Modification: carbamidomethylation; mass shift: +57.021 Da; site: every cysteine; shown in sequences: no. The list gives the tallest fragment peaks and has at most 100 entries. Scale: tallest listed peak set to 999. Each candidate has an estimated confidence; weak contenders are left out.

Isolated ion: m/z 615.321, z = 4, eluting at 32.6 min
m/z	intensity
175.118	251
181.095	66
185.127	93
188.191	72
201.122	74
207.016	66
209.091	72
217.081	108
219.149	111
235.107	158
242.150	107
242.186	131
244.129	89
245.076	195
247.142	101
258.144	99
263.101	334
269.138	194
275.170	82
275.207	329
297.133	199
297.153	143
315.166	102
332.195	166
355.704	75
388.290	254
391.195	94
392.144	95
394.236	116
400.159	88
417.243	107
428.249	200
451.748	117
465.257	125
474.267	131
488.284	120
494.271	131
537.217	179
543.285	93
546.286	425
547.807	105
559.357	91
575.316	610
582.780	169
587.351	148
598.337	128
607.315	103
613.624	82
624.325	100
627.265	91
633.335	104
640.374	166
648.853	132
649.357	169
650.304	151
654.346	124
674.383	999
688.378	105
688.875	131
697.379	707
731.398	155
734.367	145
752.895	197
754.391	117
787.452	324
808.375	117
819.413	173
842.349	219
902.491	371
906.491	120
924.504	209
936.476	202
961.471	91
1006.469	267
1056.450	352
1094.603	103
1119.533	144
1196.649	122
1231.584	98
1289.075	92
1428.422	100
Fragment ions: int. AL at 185.13 | int. DE-CO at 217.08 | int. FV-CO at 219.15 | int. FD-CO at 235.11 | int. IK at 242.19 | b2 at 244.13 | int. DE at 245.08 | int. FV at 247.14 | int. FD at 263.10 | y2 at 275.21 | b3-H2O at 297.15 | b3 at 315.17 | int. ALF at 332.20 | y3 at 388.29 | int. FDE at 392.14 | int. FHD at 400.16 | b4 at 428.25 | y12 3+ at 465.26 | int. HDIK at 494.27 | int. HFHD at 537.22 | y9 2+ at 547.81 | b5 at 575.32 | y10 2+ at 598.34 | int. PTTGLH at 607.32 | y5 at 640.37 | y11 2+ at 648.85 | y11 2+ isotope at 649.36 | b6 at 674.38 | y12-H2O 2+ at 688.38 | y12-NH3 2+ at 688.88 | y12 2+ at 697.38 | y13-H2O 2+ at 752.90 | y6 at 787.45 | y14 2+ at 819.41 | y7-H2O at 906.49 | y7 at 924.50 | b8 at 936.48 | y9 at 1094.60
Candidates, best first:
#1 DKALFVFDEPTTGLHFHDIKK (prob. 0.99)
PTMs: none
Molecular formula: C115H172N28O32
Bond coverage: 16 of 20
Taxon: Flavobacterium johnsoniae

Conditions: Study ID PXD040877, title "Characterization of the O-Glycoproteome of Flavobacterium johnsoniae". The biological material was derived from Flavobacterium johnsoniae UW101. The sample: strain: UW101; material: soluble fraction; extract: SDS-PAGE gel bands, trypsin digest. Digestion was done with trypsin. Recorded on Orbitrap Fusion Lumos.